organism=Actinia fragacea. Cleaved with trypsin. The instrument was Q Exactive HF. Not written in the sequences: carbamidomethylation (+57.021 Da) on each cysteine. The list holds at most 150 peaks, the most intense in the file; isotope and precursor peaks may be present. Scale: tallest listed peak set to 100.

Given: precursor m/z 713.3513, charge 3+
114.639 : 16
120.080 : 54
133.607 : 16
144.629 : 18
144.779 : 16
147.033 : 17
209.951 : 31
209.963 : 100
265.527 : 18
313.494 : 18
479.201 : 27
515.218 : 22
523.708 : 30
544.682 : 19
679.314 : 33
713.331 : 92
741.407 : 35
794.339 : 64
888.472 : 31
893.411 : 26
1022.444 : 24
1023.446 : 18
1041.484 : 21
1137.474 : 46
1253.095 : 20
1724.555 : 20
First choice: DSKPSIIFIDEVDSLCGSR
Certainty: 0.90
PTMs: only the fixed ones
Formula: C91H148N24O33S
Calculated mass: 2137.0361 Da
Error: -1.9 ppm
Matched intensity: 43%
Backbone bonds with an ion: 8 of 18
Neutral mass: 2137.032 Da
Fragment assignments: 120.080 is Imm-F, 479.201 is y(4), 679.314 is y(6), 741.407 is b(7), 794.339 is y(7), 888.472 is b(8), 893.411 is y(8), 1022.444 is y(9), 1023.446 is y(9) isotope, 1137.474 is y(10)